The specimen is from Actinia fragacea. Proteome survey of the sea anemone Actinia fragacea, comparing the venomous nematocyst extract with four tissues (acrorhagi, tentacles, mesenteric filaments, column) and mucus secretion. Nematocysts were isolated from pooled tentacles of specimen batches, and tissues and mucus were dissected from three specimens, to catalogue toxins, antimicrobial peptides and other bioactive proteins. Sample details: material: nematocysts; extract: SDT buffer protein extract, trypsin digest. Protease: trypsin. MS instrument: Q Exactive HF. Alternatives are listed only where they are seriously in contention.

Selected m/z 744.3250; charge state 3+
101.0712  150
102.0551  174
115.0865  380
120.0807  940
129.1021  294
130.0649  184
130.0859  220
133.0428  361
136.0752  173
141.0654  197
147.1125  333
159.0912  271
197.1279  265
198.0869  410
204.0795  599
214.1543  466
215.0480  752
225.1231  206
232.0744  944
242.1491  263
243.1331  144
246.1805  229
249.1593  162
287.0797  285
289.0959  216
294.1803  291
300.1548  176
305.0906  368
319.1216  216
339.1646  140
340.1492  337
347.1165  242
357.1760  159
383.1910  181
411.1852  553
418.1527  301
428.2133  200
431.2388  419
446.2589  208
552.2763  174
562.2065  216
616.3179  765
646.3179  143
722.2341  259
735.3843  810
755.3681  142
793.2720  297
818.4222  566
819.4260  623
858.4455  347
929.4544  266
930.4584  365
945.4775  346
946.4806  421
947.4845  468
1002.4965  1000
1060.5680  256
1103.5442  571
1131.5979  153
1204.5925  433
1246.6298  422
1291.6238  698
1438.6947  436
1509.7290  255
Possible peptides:
* AC(cam)GSC(cam)WAFSTTGSLEGQHFK (99%)
Modified residues: carbamidomethylation on C2 and carbamidomethylation on C5
Elemental formula: C96H139N27O31S2
Precursor error: -1.8 ppm
Explained intensity: 57%
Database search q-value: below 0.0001
Fragment matches: 101.0712 [imm(Q)]; 102.0551 [imm(E)]; 120.0807 [imm(F)]; 129.1021 [y1-H2O]; 130.0859 [y1-NH3]; 133.0428 [imm(C(cam))]; 147.1125 [y1]; 159.0912 [imm(W)]; 204.0795 [a2]; 225.1231 [int. LE-H2O]; 232.0744 [b2]; 243.1331 [int. LE]; 287.0797 [int. C(cam)GS-H2O]; 289.0959 [b3]; 294.1803 [y2]; 300.1548 [int. LEG]; 305.0906 [int. C(cam)GS]; 319.1216 [int. C(cam)W-CO]; 347.1165 [int. C(cam)W]; 418.1527 [int. C(cam)WA]; 431.2388 [y3]; 552.2763 [y10^2+]; 616.3179 [y5]; 646.3179 [y12^2+]; 722.2341 [b6]; 755.3681 [y14^2+]; 793.2720 [b7]; 858.4455 [y7]; 945.4775 [y8]; 1002.4965 [y9]; 1103.5442 [y10]; 1204.5925 [y11]; 1291.6238 [y12]; 1438.6947 [y13]; 1509.7290 [y14]
Apparently also in the isolation window: QLDALQGSLDAEVK, 2+, precursor 743.89. Ions: 242.1491 [b2]; 246.1805 [y2]; 357.1760 [b3]; 428.2133 [b4]; 446.2589 [y4]; 818.4222 [y8]; 946.4806 [y9]